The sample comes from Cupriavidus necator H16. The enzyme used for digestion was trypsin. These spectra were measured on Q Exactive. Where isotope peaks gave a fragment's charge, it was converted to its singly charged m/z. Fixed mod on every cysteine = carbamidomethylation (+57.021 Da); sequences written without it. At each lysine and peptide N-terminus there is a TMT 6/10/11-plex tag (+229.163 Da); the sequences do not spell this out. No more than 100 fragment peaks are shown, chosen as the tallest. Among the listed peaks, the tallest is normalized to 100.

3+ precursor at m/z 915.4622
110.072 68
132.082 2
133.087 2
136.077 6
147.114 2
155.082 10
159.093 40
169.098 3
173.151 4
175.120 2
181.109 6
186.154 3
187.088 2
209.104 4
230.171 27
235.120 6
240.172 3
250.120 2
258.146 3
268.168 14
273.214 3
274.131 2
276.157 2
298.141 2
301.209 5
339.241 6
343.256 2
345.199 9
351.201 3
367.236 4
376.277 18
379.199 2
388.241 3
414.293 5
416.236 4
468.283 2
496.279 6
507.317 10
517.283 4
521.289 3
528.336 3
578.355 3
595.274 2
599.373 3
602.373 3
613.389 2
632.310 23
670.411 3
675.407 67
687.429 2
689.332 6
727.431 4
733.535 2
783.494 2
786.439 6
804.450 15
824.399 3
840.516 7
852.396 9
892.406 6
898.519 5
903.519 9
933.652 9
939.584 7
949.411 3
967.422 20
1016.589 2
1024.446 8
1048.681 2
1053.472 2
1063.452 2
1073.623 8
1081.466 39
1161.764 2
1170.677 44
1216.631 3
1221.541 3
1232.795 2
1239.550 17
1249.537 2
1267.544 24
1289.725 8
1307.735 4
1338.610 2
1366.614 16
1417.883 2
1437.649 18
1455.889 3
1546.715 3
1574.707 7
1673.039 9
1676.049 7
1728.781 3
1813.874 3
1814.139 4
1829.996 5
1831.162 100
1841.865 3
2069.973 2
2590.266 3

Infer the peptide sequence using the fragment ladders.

The precursor at m/z 915.4622 with charge 3+ has a neutral mass of 2743.365 Da.

In the y series, reading runs from the C-terminus and begins at water plus a proton (19.018):
y1 376.277: +357.259 = K(+229.16)
y2 507.317: +131.040 = M
y3 578.355: +71.038 = A
y4 675.407: +97.052 = P
y5 804.450: +129.043 = E
y6 903.519: +99.069 = V
y8 1073.623: +170.104 = possibly A + V, or G + L/I
y9 1170.677: +97.054 = P
y10 1307.735: +137.058 = H
Beyond the last y ion, up to the whole peptide (MH+): 1436.64 = a gap, left open

We read the b series from the N-terminus, starting from a proton (1.007):
b1 345.199: +344.192 = D with the terminal +229.16
b2 416.236: +71.037 = A
b3 517.283: +101.047 = T
b4 632.310: +115.027 = D
b5 689.332: +57.022 = G
b6 852.396: +163.064 = Y
b7 967.422: +115.026 = D
b8 1024.446: +57.024 = G
b9 1081.466: +57.020 = G
b10 1267.544: +186.078 = W
b11 1366.614: +99.070 = V
b12 1437.649: +71.035 = A
b13 1574.707: +137.058 = H
b15 1728.781: +154.074 = possibly G + P
b16 1841.865: +113.084 = L/I
b18 2069.973: +228.108 = possibly D + L/I, or E + V, or M + P

Given the precursor mass, the b ion at 1728.781 and the y ion at 1073.623 break bonds that are 57.02 apart: G

Result: DATDGYDGGWVAHPGLVEPAMK, 2743.368 Da (calculated). Telling L from I takes more than these masses.

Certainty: 99%
Assignments: 110.072 -> immonium H, 136.077 -> immonium Y, 155.082 -> int(PG), 159.093 -> immonium W, 169.098 -> int(PA), 181.109 -> int(AH-CO), 209.104 -> int(AH), 230.171 -> whole tag, 235.120 -> int(HP), 268.168 -> int(PGL), 298.141 -> int(EPA), 345.199 -> b1, 367.236 -> int(PGLV), 376.277 -> y1, 388.241 -> a2, 416.236 -> b2, 496.279 -> int(PGLVE), 507.317 -> y2, 517.283 -> b3, 578.355 -> y3, 632.310 -> b4, 675.407 -> y4, 689.332 -> b5, 786.439 -> y5-H2O, 804.450 -> y5, 824.399 -> a6, 852.396 -> b6, 903.519 -> y6, 949.411 -> b7-H2O, 967.422 -> b7, 1024.446 -> b8, 1053.472 -> a9, 1063.452 -> b9-H2O, 1073.623 -> y8, 1081.466 -> b9, 1170.677 -> y9, 1239.550 -> a10, 1249.537 -> b10-H2O, 1267.544 -> b10, 1289.725 -> y10-H2O, 1307.735 -> y10, 1338.610 -> a11, 1366.614 -> b11, 1437.649 -> b12, 1546.715 -> a13, 1574.707 -> b13, 1728.781 -> b15, 1813.874 -> a16, 1841.865 -> b16, 2069.973 -> b18